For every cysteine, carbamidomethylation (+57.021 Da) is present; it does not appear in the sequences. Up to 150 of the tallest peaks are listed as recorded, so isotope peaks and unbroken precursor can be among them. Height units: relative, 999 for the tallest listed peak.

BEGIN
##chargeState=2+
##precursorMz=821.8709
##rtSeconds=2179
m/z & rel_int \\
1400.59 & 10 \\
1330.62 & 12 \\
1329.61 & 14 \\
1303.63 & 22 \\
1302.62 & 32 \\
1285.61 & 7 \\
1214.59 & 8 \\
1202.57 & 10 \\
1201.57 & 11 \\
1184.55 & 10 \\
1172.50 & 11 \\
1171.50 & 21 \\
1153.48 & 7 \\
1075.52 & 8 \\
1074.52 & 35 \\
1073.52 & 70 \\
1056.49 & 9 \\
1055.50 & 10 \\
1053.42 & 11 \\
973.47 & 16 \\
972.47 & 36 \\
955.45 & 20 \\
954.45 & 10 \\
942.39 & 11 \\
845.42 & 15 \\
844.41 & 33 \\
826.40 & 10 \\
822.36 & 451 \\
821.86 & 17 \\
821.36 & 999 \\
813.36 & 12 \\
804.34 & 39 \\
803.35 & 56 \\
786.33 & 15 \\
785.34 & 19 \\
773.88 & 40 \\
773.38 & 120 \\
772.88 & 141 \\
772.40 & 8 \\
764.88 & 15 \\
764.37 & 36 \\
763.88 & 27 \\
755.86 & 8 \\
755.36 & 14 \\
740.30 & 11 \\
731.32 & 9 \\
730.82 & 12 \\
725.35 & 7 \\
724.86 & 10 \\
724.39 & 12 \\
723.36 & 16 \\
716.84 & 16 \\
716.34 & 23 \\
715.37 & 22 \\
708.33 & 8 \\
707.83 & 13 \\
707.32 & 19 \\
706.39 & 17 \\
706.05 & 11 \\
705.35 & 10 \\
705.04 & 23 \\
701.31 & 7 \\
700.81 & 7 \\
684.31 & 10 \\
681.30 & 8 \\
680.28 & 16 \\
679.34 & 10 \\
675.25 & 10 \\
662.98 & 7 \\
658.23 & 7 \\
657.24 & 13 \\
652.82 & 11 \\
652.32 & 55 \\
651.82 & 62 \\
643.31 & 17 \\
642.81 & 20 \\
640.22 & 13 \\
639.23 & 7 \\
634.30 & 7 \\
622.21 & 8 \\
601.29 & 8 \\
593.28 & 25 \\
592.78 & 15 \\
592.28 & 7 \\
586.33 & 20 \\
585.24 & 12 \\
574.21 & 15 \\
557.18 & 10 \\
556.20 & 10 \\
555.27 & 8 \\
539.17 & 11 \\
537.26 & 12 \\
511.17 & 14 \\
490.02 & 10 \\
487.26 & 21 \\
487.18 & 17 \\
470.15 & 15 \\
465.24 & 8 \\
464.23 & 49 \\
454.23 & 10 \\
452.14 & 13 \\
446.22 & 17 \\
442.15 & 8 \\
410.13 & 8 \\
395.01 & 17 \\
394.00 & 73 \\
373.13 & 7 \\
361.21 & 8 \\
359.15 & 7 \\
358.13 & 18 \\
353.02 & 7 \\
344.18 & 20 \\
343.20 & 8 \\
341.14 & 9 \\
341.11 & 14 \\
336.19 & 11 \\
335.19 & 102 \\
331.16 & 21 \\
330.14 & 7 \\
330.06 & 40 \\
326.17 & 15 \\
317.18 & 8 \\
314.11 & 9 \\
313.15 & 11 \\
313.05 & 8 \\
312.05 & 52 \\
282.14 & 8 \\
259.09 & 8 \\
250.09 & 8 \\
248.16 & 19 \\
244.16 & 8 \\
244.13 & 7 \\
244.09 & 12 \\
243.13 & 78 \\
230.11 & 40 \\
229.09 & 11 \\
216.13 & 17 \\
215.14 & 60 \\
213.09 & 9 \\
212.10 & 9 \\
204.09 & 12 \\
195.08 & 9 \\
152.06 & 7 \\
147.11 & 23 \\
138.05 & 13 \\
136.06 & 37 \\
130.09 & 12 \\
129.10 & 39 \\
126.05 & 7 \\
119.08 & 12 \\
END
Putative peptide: IETQTQEEVRDS[+79.9663]K, probability 99%
Modified residues: phosphorylation on S12 | Calculated monoisotopic mass: 1641.7247 Da | Mass error: +1.5 ppm | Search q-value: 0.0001 | Measured neutral mass: 1641.727 Da
Assigned peaks:
y1-H2O 129.10
y1-NH3 130.09
y1 147.11
internal-TQ-H2O 212.10
a2 215.14
y2-H3PO4 216.13
internal-TQ 230.11
b2 243.13
b2 isotope 244.13
internal-EE 259.09
y2 314.11
b3-H2O 326.17
y3-H3PO4 331.16
internal-ETQ-H2O 341.14
b3 344.18
internal-ETQ 359.15
b4-H2O 454.23
y4-H3PO4 487.26
y9-H3PO4 2+ 537.26
b5-H2O 555.27
y4 585.24
y5-H3PO4 586.33
y10-H3PO4 2+ 601.29
y11-H3PO4 2+ 651.82
y11-H3PO4 2+ isotope 652.32
y11-H3PO4 2+ 2nd isotope 652.82
y5 684.31
y11 2+ 700.81
y11 2+ isotope 701.31
y6-H3PO4 715.37
y12-H3PO4 2+ 716.34
y12-H3PO4 2+ isotope 716.84
b12-NH3 2+ 740.30
precursor-H3PO4 2+ 772.88
precursor-H3PO4 2+ isotope 773.38
precursor-H3PO4 2+ 2nd isotope 773.88
y6 813.36
y7-H3PO4 844.41
y7-H3PO4 isotope 845.42
y7 942.39
y8-H3PO4 972.47
y8-H3PO4 isotope 973.47
y8-NH3 1053.42
y9-H3PO4 1073.52
y9-H3PO4 isotope 1074.52
y9-H3PO4 2nd isotope 1075.52
y9-H2O 1153.48
y9 1171.50
y9 isotope 1172.50
y10-H3PO4 1201.57
y10-H3PO4 isotope 1202.57
b10 1214.59
y11-H3PO4 1302.62
y11-H3PO4 isotope 1303.63
b11 1329.61
b11 isotope 1330.62
y11 1400.59

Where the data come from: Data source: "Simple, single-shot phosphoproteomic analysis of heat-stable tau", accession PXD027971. The study's record names Macaca mulatta and Rattus norvegicus. The protease used was trypsin. The data come from Q Exactive.